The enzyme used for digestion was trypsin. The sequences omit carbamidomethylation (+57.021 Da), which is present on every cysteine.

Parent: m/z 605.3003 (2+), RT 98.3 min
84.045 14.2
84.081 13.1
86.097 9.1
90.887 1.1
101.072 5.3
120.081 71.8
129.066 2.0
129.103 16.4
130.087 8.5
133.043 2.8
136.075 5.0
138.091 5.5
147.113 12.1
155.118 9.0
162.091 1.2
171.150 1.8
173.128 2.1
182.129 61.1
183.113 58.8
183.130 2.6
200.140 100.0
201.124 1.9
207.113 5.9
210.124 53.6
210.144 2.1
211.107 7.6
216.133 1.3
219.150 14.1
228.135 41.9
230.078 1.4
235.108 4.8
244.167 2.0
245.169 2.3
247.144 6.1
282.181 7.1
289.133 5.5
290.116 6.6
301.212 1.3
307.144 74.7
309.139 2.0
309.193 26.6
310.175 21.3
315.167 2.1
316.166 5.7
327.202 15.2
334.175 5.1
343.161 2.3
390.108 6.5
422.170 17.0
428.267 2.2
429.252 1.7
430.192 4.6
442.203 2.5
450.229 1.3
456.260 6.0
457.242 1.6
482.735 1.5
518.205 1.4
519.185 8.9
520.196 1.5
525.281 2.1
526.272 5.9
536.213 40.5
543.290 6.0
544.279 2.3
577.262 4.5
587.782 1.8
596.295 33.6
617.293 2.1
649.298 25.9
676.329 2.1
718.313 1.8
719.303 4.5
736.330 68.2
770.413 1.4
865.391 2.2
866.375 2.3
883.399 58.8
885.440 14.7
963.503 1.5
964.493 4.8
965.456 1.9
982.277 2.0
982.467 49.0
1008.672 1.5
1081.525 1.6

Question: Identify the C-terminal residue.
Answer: That is lysine (K).

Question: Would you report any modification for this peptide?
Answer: The answer is no.

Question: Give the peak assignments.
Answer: 147.11 (y1 +K); 307.14 (y2 +C); 422.17 (y3 +D); 536.21 (y4 +N); 649.30 (y5 +I); 736.33 (y6 +S); 883.40 (y7 +F); 442.20 (y7++); 982.47 (y8 +V); 1081.53 (y9 +V); 228.14 (b2 +QV); 327.20 (b3 +V); 129.10 (y1-H2O); 130.09 (y1-NH3); 289.13 (y2-H2O); 290.12 (y2-NH3); 518.21 (y4-H2O); 519.19 (y4-NH3); 718.31 (y6-H2O); 719.30 (y6-NH3); 865.39 (y7-H2O); 866.38 (y7-NH3); 482.74 (y8-H2O++); 210.12 (b2-H2O); 211.11 (b2-NH3); 309.19 (b3-H2O); 310.18 (b3-NH3); 456.26 (b4-H2O); 457.24 (b4-NH3); 543.29 (b5-H2O); 544.28 (b5-NH3); 770.41 (b7-H2O); 885.44 (b8-H2O); 101.07 (a1); 200.14 (a2); 596.30 (prec-H2O++); 173.13 (SI-CO internal); 183.11 (SI-H2O internal); 201.12 (SI internal); 207.11 (FS-CO internal); 219.15 (VF-CO internal); 230.08 (ND internal); 235.11 (FS internal); 247.14 (VF internal); 315.17 (SIN internal); 316.17 (VFS-H2O internal); 334.18 (VFS internal); 343.16 (IND internal); 390.11 (NDC internal); 430.19 (SIND internal); 84.05 (imm(Q-NH3)); 84.08 (imm(K-NH3)); 86.10 (imm(L/I)); 120.08 (imm(F)); 133.04 (imm(C(cam)))

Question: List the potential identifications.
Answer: {"QVVFSINDCK": "99%"}